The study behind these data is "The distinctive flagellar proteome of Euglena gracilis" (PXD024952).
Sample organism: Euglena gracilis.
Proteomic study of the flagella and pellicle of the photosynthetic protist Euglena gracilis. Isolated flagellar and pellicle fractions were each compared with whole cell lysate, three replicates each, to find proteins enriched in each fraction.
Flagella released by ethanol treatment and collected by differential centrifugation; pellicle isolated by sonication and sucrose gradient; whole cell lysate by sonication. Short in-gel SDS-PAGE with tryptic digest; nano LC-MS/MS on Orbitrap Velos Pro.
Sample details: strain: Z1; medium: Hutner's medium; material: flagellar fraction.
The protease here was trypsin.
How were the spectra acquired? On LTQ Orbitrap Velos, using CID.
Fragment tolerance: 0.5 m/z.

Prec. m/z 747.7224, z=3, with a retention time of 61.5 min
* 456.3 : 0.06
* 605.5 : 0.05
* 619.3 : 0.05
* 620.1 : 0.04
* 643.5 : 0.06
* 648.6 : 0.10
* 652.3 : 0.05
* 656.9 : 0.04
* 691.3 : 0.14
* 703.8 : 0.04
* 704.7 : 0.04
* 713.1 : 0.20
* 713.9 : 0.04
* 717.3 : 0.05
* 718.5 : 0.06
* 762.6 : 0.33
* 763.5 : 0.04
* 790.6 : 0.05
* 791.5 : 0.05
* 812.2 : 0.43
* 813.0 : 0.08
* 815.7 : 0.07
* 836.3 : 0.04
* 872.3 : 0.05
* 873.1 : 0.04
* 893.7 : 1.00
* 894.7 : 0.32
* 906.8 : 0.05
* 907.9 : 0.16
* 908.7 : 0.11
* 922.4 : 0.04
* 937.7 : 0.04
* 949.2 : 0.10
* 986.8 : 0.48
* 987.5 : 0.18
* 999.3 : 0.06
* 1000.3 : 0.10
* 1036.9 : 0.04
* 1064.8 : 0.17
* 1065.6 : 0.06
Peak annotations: y(7)+ at 790.6 | y(8)+ at 937.7 | y(12)++ at 648.6 | y(13)++ at 713.1 | y(14)++ at 762.6 | y(15)++ at 812.2 | y(16)++ at 893.7 | y(17)++ at 986.8 | y(18)+++ at 691.3 | y(19)++ at 1064.8 | b(4)+ at 456.3 | b(5)+ at 619.3 | b(6)+ at 718.5
Possible peptides:
#1 LGVE(cam)YVVESTGLFTEADKAR	possible